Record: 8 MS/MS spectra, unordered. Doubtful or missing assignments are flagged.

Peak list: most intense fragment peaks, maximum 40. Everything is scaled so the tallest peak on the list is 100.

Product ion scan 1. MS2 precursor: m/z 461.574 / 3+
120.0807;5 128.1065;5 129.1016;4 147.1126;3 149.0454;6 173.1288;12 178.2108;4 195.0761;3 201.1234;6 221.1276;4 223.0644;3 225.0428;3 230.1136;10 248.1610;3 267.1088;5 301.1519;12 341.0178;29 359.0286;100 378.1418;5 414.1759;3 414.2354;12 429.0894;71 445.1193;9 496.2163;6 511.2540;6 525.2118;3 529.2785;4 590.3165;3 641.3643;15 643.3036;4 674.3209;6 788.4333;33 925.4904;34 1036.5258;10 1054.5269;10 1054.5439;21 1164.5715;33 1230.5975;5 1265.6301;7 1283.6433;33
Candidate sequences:
1) VTQEHFINLN[Ammonia-loss]GK | 0.70
Peaks accounted for: 925.4904 y8 | 1164.5715 y10-H2O | 1283.6433 y11 | 788.4333 y7 | 641.3643 y6 | 414.2354 y4 | 173.1288 a2 | 301.1519 y3 | 1036.5258 y9-H2O | 230.1136 TQ internal | 1054.5269 y9 | 1265.6301 y11-H2O | 201.1234 b2 | 511.2540 y5-NH3 | 496.2163 TQEH internal | 120.0807 F immonium | 267.1088 EH internal | 129.1016 y1-H2O | 147.1126 y1 | 414.1759 EHF internal

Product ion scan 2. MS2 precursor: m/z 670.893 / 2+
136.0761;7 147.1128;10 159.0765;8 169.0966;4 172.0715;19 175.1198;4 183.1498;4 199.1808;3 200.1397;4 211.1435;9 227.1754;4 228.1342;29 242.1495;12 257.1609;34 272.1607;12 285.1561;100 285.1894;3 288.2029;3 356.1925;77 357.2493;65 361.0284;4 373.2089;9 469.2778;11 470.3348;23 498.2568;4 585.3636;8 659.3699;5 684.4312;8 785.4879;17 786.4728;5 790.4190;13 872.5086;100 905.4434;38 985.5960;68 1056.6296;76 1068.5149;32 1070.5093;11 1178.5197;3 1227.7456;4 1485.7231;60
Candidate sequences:
1) [Carbamyl]-AGLALSTVDLPIK | 0.85
Peaks accounted for: 872.5086 y8 | 285.1561 b3 | 356.1925 b4 | 1056.6296 y10 | 985.5960 y9 | 357.2493 y3 | 257.1609 a3 | 470.3348 y4 | 172.0715 b2 | 785.4879 y7 | 242.1495 GLA internal | 272.1607 ALS internal | 469.2778 b5 | 147.1128 y1 | 373.2089 ALST internal | 211.1435 LP internal | 585.3636 y5 | 684.4312 y6 | 183.1498 LP-CO internal

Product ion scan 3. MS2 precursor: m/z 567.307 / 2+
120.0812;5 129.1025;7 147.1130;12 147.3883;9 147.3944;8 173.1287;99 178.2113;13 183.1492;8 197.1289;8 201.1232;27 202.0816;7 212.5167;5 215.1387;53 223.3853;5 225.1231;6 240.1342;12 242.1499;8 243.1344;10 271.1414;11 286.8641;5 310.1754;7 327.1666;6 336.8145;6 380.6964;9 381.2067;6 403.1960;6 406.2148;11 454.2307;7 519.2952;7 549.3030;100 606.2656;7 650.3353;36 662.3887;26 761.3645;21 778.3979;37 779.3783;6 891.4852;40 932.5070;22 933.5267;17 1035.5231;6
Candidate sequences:
1) EIIQMLC[Carbamidomethyl]VK | 0.99
Peaks accounted for: 215.1387 a2 | 891.4852 y7 | 778.3979 y6 | 650.3353 y5 | 761.3645 y6-NH3 | 147.1130 y1 | 406.2148 y3 | 243.1344 b2 | 519.2952 y4 | 129.1025 y1-H2O | 225.1231 b2-H2O

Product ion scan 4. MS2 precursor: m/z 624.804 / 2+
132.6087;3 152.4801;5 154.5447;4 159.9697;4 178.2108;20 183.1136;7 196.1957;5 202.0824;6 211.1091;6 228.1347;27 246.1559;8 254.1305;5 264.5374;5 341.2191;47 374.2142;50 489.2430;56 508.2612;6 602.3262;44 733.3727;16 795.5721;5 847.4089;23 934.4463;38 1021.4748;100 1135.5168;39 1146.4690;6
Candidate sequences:
1) INSSNMLN[Deamidated]QAR | 0.95
Peaks accounted for: 1021.4748 y9 | 489.2430 y4 | 374.2142 y3 | 602.3262 y5 | 1135.5168 y10 | 934.4463 y8 | 228.1347 b2 | 847.4089 y7 | 733.3727 y6 | 246.1559 y2 | 202.0824 NS internal | 211.1091 b2-NH3

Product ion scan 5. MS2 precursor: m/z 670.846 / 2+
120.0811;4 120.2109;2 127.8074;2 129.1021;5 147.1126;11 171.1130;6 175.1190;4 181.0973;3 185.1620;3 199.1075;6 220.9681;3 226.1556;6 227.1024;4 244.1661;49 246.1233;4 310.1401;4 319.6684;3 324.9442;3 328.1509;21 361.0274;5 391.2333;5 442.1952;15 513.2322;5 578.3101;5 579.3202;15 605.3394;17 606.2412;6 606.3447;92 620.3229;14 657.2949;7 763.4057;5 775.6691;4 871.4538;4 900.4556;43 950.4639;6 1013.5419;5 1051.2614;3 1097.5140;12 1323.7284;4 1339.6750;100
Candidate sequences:
1) TPEIHVDSAFPK | 0.99
Peaks accounted for: 244.1661 y2 | 900.4556 y8 | 328.1509 b3 | 620.3229 y11++ | 1097.5140 b10 | 147.1126 y1 | 199.1075 b2 | 950.4639 b9 | 171.1130 a2 | 226.1556 y2-H2O | 129.1021 y1-H2O | 391.2333 y3 | 763.4057 y7 | 1013.5419 y9 | 120.0811 F immonium | 310.1401 b3-H2O | 181.0973 b2-H2O

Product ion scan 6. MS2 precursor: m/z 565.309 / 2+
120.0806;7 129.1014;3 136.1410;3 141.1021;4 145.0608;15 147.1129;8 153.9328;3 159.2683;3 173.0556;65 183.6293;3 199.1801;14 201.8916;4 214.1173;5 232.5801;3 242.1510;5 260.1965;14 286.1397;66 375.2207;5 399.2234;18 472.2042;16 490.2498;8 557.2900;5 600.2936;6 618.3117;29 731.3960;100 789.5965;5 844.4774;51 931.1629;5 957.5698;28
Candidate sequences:
1) [Carbamyl]-ELLLQDDIK | 0.90
Peaks accounted for: 731.3960 y6 | 286.1397 b2 | 173.0556 b1 | 844.4774 y7 | 618.3117 y5 | 957.5698 y8 | 399.2234 b3 | 472.2042 LQDD internal | 145.0608 a1 | 260.1965 y2 | 490.2498 y4 | 147.1129 y1 | 600.2936 y5-H2O | 375.2207 y3 | 242.1510 LQ internal | 129.1014 y1-H2O

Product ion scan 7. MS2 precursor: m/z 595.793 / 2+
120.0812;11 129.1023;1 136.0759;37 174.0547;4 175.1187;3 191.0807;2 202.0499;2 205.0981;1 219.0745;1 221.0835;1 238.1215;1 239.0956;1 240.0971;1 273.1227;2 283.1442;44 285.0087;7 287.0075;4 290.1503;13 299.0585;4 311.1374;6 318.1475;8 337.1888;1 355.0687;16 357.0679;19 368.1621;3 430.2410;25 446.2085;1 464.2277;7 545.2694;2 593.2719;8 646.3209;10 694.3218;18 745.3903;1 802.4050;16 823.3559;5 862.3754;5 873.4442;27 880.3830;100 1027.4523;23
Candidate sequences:
1) W[Dioxidation]VAGVTDPSAR | 0.90
Peaks accounted for: 873.4442 y9 | 430.2410 y4 | 802.4050 y8 | 290.1503 a2 | 646.3209 b6 | 318.1475 b2 | 175.1187 y1 | 191.0807 a1 | 545.2694 b5 | 745.3903 y7 | 446.2085 b4

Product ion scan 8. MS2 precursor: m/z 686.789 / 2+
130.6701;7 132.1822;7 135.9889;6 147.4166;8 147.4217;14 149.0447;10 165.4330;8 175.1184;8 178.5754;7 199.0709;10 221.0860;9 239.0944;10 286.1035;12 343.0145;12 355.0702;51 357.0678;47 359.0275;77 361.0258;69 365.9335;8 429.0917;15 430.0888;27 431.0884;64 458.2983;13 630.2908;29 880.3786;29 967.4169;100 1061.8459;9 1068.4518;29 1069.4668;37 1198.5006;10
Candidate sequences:
1) SSETSSYYYER at M+1 | 0.99
Peaks accounted for: 967.4169 y7 | 1068.4518 y8 | 880.3786 y6 | 630.2908 y4 | 286.1035 b3-H2O | 175.1184 y1

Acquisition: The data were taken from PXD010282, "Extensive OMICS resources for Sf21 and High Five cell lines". Species listed for the study: Spodoptera frugiperda and Trichoplusia ni. Proteins were cut into peptides with trypsin. These are deconvoluted peaks, so an ion of higher charge, the precursor included, can appear at its 1+ m/z.